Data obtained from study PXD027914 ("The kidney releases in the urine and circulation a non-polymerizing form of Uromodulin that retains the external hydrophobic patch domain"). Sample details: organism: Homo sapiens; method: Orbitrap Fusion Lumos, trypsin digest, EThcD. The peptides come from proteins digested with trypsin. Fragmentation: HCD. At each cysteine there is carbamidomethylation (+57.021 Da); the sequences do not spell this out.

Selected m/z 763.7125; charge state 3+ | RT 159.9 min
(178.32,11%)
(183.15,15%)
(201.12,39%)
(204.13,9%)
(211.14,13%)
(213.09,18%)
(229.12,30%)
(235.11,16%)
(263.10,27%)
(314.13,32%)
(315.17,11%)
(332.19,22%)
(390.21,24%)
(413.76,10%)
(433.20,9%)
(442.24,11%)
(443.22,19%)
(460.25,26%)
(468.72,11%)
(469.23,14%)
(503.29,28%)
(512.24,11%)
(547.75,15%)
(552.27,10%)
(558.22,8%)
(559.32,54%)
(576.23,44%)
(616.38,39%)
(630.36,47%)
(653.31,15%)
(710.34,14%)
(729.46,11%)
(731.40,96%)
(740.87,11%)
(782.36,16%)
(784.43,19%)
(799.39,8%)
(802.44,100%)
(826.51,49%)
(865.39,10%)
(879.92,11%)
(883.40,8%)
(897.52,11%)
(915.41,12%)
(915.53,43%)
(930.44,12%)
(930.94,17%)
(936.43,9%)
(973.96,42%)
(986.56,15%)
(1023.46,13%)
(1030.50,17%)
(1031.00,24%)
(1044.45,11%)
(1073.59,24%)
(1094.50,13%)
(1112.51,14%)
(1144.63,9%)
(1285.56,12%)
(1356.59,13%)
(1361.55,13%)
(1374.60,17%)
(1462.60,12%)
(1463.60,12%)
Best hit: FDPDTPLEETASALATAVQQGK
Estimated confidence: confident
Could also be: none in contention
Mods: none; Chemical formula: C99H157N25O37; Error: -0.7 ppm; Intensity explained: 58%; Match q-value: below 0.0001
Assigned peaks:
m/z 802.44: y8
m/z 731.40: y7
m/z 559.32: y5
m/z 630.36: y6
m/z 576.23: b5
m/z 915.53: y9
m/z 314.13: int(PDT)
m/z 263.10: b2
m/z 460.25: y4
m/z 1073.59: y11
m/z 332.19: y3
m/z 784.43: y8-H2O
m/z 443.22: y4-NH3
m/z 213.09: int(DP)
m/z 1374.60: b13
m/z 235.11: a2
m/z 653.31: int(PDTPLE)
m/z 183.15: int(PL-CO)
m/z 986.56: y10
m/z 469.23: int(PLEE)
m/z 1356.59: b13-H2O
m/z 211.14: int(PL)
m/z 1285.56: b12-H2O
m/z 915.41: b8
m/z 1044.45: b9
m/z 315.17: y3-NH3
m/z 897.52: y9-H2O
m/z 442.24: y4-H2O
m/z 204.13: y2
m/z 1144.63: y12
m/z 558.22: b5-H2O